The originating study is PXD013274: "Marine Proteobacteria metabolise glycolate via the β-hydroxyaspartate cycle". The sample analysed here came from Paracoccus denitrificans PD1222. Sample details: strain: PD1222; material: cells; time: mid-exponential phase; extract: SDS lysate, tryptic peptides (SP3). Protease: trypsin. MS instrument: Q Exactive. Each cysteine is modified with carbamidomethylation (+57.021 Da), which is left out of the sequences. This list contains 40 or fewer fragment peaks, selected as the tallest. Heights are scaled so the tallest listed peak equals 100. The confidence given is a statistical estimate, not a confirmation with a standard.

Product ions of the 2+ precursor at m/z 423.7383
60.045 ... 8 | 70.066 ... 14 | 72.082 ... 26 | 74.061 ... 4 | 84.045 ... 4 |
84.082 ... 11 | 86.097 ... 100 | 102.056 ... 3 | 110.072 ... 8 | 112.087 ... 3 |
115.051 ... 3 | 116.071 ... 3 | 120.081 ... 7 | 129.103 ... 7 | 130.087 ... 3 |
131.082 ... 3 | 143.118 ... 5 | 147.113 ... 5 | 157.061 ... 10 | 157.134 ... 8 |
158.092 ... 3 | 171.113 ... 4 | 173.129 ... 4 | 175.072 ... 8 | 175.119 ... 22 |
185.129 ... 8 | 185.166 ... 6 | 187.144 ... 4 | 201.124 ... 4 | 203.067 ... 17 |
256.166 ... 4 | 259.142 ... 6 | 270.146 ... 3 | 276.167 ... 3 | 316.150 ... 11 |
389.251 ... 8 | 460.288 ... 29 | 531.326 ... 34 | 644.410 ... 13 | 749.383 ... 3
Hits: {"SDLAALTR": 0.99}
Modifications: none
Error: +1.6 ppm
Precursor neutral mass: 845.462 Da
Residues whose order the peaks leave open: S1-D2
Peaks accounted for: 60.045 a_1 | 74.061 imm. T | 86.097 imm. L/I | 112.087 imm. R-NH3 | 157.134 internal-LA-CO | 158.092 y_1-NH3 | 175.072 a_2 | 175.119 y_1 | 185.129 internal-LA | 203.067 b_2 | 256.166 internal-LAA | 259.142 y_2-NH3 | 276.167 y_2 | 316.150 b_3 | 389.251 y_3 | 460.288 y_4 | 531.326 y_5 | 644.410 y_6